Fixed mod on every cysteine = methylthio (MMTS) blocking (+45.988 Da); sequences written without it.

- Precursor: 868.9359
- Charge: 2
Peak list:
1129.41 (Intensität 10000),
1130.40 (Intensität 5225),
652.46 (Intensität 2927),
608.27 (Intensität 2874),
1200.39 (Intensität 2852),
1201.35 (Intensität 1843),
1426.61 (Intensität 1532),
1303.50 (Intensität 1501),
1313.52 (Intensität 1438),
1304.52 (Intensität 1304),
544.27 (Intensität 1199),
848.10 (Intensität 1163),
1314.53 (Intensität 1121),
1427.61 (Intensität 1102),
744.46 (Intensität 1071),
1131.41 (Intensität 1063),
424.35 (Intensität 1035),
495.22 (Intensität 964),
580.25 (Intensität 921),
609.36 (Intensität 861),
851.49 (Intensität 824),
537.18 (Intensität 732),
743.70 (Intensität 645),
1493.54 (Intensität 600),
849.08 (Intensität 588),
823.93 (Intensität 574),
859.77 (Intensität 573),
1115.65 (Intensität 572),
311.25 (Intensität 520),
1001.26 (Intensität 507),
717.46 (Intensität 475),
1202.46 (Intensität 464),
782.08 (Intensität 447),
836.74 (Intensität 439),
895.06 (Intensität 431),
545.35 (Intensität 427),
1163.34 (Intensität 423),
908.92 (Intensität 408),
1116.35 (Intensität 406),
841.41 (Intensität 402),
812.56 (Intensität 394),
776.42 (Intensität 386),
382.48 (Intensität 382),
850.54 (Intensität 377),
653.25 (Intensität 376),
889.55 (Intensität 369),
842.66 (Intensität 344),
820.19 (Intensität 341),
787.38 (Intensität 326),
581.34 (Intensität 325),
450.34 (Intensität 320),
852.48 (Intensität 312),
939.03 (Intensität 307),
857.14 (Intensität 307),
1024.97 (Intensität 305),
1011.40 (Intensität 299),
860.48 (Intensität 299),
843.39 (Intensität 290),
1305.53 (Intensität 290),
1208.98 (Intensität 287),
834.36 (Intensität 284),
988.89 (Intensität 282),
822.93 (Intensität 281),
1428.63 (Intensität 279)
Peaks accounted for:
848.10 → y8
1129.41 → y11
1200.39 → y12
1313.52 → y13
1426.61 → y14
787.38 → y15²⁺
537.18 → b4
608.27 → b5
1493.54 → b14
580.25 → a5
859.77 → prec-H2O²⁺
609.36 → b5 13C
849.08 → y8 13C
1130.40 → y11 13C
1201.35 → y12 13C
1314.53 → y13 13C
1427.61 → y14 13C
Likeliest peptide: YM(ox)ILAPAIMAAESDPK, probability 0.99
Formula: C77H125N17O24S2
Precursor mass error: +2.7 ppm
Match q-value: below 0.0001
Protein match: Myosin heavy chain, muscle (BEMITA_LOCUS1370, A0A9P0A0Z4)
Location: 726-741
Species: Bemisia tabaci
Observed mass: 1735.857 Da
Order taken from the database: P6-I8, M9-D14, P15-K16

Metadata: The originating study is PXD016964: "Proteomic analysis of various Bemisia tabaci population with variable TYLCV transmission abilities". Sample source (organism): Bemisia tabaci. Whole-body proteomes of nine laboratory-reared whitefly populations from two cryptic species (MEAM1 and MED) differing in their ability to transmit Tomato yellow leaf curl virus were compared. The aim was to find insect and bacterial symbiont proteins associated with efficient virus transmission, with three biological and three technical replicates per population. Sample conditions: material: whole adult insects; medium: cotton seedlings. Protein cleavage by trypsin. Acquired on LTQ Orbitrap Velos. Low-resolution MS/MS; allow 0.5 m/z on fragment masses.